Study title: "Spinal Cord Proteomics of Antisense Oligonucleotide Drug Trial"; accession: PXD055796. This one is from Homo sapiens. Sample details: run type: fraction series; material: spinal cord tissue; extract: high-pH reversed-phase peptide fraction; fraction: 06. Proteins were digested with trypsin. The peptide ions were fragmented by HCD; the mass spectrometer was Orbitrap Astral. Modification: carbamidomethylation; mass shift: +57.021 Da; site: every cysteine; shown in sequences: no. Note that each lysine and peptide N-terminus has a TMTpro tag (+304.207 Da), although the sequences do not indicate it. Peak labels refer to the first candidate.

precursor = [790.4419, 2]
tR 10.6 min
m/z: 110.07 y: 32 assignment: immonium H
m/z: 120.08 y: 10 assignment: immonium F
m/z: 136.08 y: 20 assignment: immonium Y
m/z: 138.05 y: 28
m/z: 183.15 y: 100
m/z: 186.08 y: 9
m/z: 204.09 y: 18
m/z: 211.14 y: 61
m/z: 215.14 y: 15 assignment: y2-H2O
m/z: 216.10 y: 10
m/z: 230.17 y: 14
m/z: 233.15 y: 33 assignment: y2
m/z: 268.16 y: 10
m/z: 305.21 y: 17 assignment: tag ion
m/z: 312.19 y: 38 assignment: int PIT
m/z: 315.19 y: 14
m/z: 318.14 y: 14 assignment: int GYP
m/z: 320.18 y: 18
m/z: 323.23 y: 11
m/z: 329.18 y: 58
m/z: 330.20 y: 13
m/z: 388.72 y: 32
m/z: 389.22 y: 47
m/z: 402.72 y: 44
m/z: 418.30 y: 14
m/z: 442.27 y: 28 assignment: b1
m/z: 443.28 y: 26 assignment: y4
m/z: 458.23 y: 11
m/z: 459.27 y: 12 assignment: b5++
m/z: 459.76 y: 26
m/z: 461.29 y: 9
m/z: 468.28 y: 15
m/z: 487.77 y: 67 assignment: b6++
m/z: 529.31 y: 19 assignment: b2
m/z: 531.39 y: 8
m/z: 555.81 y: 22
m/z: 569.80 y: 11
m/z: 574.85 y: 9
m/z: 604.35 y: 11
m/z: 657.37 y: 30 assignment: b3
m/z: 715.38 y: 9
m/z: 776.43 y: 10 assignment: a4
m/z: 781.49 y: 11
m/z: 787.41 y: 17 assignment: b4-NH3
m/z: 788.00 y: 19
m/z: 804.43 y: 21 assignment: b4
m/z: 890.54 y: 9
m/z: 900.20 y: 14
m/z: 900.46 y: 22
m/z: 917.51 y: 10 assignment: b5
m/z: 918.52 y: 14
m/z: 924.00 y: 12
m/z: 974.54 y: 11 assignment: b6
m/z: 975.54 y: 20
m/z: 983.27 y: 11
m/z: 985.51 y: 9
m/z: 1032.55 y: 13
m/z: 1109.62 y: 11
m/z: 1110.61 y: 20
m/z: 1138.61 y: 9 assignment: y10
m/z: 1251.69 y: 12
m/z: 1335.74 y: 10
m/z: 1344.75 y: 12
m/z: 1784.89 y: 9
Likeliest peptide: HSQFIGYPITL [medium]; alternatively HSQFLGYPITL [very low]
Neutral mass: 1578.869 Da